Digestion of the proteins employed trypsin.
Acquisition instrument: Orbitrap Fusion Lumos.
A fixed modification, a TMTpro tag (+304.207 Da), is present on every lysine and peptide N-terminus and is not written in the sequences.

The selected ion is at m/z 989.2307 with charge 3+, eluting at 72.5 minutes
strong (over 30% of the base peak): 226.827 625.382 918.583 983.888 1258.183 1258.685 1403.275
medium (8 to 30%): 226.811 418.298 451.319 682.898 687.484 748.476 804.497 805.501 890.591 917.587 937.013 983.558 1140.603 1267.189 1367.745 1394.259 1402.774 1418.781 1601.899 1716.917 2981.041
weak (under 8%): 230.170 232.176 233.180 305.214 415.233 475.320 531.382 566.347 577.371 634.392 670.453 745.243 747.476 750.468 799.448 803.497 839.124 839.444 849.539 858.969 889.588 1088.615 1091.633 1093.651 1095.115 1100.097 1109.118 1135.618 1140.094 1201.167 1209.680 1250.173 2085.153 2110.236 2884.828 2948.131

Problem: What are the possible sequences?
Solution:
1. IIRPSANYVGPEDRPFVALDK	firm

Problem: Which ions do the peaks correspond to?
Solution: 451.32 y1, 566.35 y2, 750.47 y4, 849.54 y5, 1093.65 y7, 625.38 y8^2, 682.90 y9^2, 1140.09 y18^2, 418.30 b1, 531.38 b2, 687.48 b3, 1601.90 b12, 1716.92 b13, 858.97 b13^2, 937.01 b14^2, 1258.18 b20^2, 670.45 b3-17, 1100.10 b17-17^2, 1135.62 b18-17^2, 983.56 precursor-17^3, 415.23 PFVA internal, 305.21 whole tag, 983.89 precursor-17^3 M+1, 1258.69 b20^2 M+1

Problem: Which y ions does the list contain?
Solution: y1, y2, y4, y5, y7, y8, y9 and y18.